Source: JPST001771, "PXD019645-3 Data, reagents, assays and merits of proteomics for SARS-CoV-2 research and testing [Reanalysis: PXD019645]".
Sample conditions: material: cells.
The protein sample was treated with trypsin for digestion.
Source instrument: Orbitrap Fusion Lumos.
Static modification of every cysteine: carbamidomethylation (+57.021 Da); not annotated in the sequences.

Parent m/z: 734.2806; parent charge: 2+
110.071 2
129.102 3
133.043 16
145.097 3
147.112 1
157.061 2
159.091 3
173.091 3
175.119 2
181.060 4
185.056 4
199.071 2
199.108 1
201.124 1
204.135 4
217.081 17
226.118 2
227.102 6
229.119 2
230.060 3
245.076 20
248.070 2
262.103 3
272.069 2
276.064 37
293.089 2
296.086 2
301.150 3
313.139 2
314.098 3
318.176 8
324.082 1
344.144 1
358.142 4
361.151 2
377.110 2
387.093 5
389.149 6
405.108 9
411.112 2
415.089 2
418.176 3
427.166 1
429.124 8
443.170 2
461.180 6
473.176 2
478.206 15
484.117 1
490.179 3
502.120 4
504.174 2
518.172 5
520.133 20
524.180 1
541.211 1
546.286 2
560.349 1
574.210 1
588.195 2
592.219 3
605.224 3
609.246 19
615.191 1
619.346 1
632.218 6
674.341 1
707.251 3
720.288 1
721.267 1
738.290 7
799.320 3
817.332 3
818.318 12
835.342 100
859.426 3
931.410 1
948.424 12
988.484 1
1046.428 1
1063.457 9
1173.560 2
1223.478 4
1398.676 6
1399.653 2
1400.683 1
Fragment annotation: 147.112 = y1, 204.135 = y2, 318.176 = y3, 478.206 = y4, 609.246 = y5, 738.290 = y6, 835.342 = y7, 418.176 = y7++, 948.424 = y8, 1063.457 = y9, 1223.478 = y10, 245.076 = b2, 405.108 = b3, 520.133 = b4, 129.102 = y1-H2O, 301.150 = y3-NH3, 461.180 = y4-NH3, 592.219 = y5-NH3, 721.267 = y6-NH3, 817.332 = y7-H2O, 818.318 = y7-NH3, 1046.428 = y9-NH3, 387.093 = b3-H2O, 502.120 = b4-H2O, 217.081 = a2, 377.110 = a3, 199.108 = internal-PE-CO, 201.124 = internal-DL-CO, 227.102 = internal-PE, 229.119 = internal-DL, 248.070 = internal-CD-CO, 276.064 = internal-CD, 358.142 = internal-PEM, 389.149 = internal-CDL, 518.172 = internal-PEMC, 632.218 = internal-PEMCN, 133.043 = immonium C(cam)
ID: DECDLPEMCNGK (0.99)
Monoisotopic mass: 1466.5476 Da
Error: -0.6 ppm
Share of listed intensity explained: 78%
Cleavages seen: 10 of 11
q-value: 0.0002